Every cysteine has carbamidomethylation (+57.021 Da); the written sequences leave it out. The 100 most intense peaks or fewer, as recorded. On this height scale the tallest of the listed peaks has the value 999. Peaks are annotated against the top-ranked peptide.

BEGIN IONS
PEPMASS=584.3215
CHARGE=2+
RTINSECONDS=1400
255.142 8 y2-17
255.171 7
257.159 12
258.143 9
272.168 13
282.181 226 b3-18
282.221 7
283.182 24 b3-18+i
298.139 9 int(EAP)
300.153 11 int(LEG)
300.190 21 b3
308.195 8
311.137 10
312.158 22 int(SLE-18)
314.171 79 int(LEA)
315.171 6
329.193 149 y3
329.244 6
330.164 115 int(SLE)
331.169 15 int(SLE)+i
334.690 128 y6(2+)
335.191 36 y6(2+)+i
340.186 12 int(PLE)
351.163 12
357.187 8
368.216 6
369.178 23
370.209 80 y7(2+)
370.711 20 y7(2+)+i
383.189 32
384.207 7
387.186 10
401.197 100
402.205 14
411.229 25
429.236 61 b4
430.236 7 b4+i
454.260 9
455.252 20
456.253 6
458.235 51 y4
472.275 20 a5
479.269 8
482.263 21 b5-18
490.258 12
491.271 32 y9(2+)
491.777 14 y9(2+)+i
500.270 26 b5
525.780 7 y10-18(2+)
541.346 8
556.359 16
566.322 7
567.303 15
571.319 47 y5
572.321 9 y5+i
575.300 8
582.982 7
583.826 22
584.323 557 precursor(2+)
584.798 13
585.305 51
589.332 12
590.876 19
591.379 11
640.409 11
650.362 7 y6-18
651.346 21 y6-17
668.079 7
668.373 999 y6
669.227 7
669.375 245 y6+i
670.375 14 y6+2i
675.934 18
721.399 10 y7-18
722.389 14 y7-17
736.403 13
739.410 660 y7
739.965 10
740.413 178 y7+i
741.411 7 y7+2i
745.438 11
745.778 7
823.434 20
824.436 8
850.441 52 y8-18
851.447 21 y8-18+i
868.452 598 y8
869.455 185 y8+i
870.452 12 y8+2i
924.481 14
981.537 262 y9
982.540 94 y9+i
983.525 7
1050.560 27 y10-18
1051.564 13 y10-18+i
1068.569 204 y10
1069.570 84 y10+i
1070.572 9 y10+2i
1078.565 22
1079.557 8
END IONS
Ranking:
1. VSLEAPLEGPR, high, 99%
Theoretical neutral mass: 1166.6295 Da
Precursor mass error: -0.9 ppm
Bond coverage: 8 of 10
From protein: Peptidase, M16 (Pitrilysin) family (MXAN_1141, Q1DD72)
Residues the ladder does not order: G9-R11
Probable co-eluting peptide: DGATSFVSLDR, charge 2, m/z 584.29; its peaks: 490.258: y4, 589.332: y5, 736.403: y6, 823.434: y7, 924.481: y8

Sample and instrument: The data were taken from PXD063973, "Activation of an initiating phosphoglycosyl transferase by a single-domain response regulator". The sample was obtained from Myxococcus xanthus DK 1622. Conditions of this sample: strain: DK1622 background; material: cells. The enzyme used for digestion was trypsin. Data were collected with HCD fragmentation on Orbitrap Exploris 480.